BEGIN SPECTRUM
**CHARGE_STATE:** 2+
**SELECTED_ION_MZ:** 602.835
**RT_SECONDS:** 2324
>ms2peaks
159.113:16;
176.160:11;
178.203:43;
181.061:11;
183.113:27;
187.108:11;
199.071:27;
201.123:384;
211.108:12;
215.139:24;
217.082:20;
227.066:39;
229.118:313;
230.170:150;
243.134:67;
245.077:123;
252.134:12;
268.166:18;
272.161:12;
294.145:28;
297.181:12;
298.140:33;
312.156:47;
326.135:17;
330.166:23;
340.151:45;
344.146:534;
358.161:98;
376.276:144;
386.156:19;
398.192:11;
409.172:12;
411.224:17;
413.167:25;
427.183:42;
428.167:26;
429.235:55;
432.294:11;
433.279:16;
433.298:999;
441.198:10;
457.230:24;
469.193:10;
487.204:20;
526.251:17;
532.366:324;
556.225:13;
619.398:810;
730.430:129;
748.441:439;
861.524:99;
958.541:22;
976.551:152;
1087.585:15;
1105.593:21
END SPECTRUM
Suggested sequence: DIDLETAAK[+229.1629]
Certainty: medium
Alternative assignments: n/a
Measured neutral mass: 1203.655 Da
Fragment matches:
- a2, 201.12
- b2-H2O, 211.11
- internal-LE-CO, 215.14
- b2, 229.12
- whole tag, 230.17
- internal-LE, 243.13
- b3-H2O, 326.14
- internal-DLE-H2O, 340.15
- b3, 344.15
- internal-DLE, 358.16
- y1, 376.28
- a4, 429.24
- b4, 457.23
- y4, 619.40
- y5-H2O, 730.43
- y5, 748.44
- y6, 861.52
- y7-H2O, 958.54
- y7, 976.55

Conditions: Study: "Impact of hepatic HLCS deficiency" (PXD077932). The sample material stems from Mus musculus. Conditions of this sample: run type: fraction series; material: liver; genotype: Hlcs floxed; time: 24 h fasted; tmt mix: eGFP-injected control and iCre-injected Hlcs liver knockout; fraction: 3. Digested with trypsin. Fragmentation: HCD; instrument: Orbitrap Fusion Lumos.